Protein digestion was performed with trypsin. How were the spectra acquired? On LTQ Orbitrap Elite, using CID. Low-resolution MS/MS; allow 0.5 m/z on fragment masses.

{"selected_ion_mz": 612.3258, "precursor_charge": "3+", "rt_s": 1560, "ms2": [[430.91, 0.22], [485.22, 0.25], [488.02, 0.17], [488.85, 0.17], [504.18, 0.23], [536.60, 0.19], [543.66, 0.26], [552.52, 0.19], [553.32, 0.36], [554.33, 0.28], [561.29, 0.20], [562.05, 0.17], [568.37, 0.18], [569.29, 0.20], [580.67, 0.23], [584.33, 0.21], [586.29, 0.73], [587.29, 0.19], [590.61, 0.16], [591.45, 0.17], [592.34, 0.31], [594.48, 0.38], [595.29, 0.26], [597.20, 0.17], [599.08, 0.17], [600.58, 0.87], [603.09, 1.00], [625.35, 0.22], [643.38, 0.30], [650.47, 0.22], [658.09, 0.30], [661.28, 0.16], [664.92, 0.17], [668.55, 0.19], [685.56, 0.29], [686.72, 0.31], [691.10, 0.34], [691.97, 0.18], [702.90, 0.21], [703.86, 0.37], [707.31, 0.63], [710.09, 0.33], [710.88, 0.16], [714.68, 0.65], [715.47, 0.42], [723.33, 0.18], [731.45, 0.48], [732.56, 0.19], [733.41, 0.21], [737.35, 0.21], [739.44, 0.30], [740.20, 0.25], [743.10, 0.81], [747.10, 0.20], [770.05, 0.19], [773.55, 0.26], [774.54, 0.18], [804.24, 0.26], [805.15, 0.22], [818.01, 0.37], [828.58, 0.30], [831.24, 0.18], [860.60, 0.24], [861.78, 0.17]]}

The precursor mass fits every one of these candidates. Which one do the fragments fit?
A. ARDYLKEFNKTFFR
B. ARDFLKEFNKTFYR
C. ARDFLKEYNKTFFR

Final answer: B, ARDFLKEFNKTFYR.

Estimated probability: 99%
Marked peaks:
* 485.22 = y3 +FYR
* 586.29 = y4 +T
* 828.58 = y6 +NK
* 747.10 = y11++
* 731.45 = b6
* 860.60 = b7 +E
* 430.91 = b7++
* 561.29 = b9++ +FN
* 625.35 = b10++ +K
* 831.24 = b13++ +TFY
* 587.29 = y4 M+1
* 732.56 = b6 M+1
* 861.78 = b7 M+1